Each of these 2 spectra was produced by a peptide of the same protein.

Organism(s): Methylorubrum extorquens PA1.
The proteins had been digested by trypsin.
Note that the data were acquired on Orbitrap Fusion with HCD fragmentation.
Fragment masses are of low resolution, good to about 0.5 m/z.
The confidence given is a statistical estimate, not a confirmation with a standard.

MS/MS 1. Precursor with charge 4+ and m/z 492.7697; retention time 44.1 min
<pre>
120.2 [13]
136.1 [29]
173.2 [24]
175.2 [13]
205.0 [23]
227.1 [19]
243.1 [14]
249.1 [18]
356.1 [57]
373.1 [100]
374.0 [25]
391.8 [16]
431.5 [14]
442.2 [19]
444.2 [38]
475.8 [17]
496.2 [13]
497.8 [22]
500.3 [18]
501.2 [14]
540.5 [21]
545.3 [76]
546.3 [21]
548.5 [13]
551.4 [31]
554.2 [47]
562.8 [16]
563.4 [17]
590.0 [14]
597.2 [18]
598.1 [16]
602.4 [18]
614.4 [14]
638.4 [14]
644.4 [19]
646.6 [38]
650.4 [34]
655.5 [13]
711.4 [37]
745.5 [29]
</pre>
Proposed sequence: QHQFNKVELVSITAPEK
How sure: 0.99
Ion assignments:
<pre>
120.2 [13] "imm F"
136.1 [29] "none"
173.2 [24] "none"
175.2 [13] "none"
205.0 [23] "none"
227.1 [19] "none"
243.1 [14] "none"
249.1 [18] "b_2-NH3"
356.1 [57] "none"
373.1 [100] "y_3"
374.0 [25] "y_3 isotope"
391.8 [16] "none"
431.5 [14] "none"
442.2 [19] "none"
444.2 [38] "y_4"
475.8 [17] "none"
496.2 [13] "none"
497.8 [22] "none"
500.3 [18] "none"
501.2 [14] "none"
540.5 [21] "none"
545.3 [76] "y_5"
546.3 [21] "y_5 isotope"
548.5 [13] "none"
551.4 [31] "none"
554.2 [47] "none"
562.8 [16] "b_9^2"
563.4 [17] "none"
590.0 [14] "none"
597.2 [18] "none"
598.1 [16] "none"
602.4 [18] "none"
614.4 [14] "none"
638.4 [14] "none"
644.4 [19] "none"
646.6 [38] "none"
650.4 [34] "none"
655.5 [13] "none"
711.4 [37] "none"
745.5 [29] "y_7"
</pre>

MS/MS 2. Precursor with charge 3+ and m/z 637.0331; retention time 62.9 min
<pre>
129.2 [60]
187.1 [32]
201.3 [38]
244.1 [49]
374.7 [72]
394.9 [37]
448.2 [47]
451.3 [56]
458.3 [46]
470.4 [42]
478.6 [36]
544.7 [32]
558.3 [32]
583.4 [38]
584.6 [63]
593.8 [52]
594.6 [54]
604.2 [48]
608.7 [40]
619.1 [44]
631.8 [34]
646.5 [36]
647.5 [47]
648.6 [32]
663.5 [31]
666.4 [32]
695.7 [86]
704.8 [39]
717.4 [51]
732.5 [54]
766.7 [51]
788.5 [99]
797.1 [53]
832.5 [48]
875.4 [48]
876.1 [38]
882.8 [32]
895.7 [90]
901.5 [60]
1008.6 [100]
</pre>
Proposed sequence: RGLAPLSAELIALDDARK
How sure: 0.99
Ion assignments:
<pre>
129.2 [60] "a_1 or y_1-H2O"
187.1 [32] "none"
201.3 [38] "none"
244.1 [49] "none"
374.7 [72] "none"
394.9 [37] "none"
448.2 [47] "none"
451.3 [56] "none"
458.3 [46] "none"
470.4 [42] "none"
478.6 [36] "none"
544.7 [32] "none"
558.3 [32] "none"
583.4 [38] "none"
584.6 [63] "none"
593.8 [52] "none"
594.6 [54] "none"
604.2 [48] "y_5"
608.7 [40] "none"
619.1 [44] "none"
631.8 [34] "none"
646.5 [36] "none"
647.5 [47] "none"
648.6 [32] "none"
663.5 [31] "none"
666.4 [32] "none"
695.7 [86] "none"
704.8 [39] "none"
717.4 [51] "y_6"
732.5 [54] "none"
766.7 [51] "b_8"
788.5 [99] "y_7"
797.1 [53] "none"
832.5 [48] "none"
875.4 [48] "none"
876.1 [38] "none"
882.8 [32] "none"
895.7 [90] "b_9"
901.5 [60] "y_8"
1008.6 [100] "b_10"
</pre>

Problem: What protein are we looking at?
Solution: Serine--tRNA ligase (serS, A9VY49).

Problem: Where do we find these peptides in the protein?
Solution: RGLAPLSAELIALDDARK (21-38), QHQFNKVELVSITAPEK (278-294).

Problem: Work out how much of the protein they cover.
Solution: Coverage: 35 of 428 residues, 8%.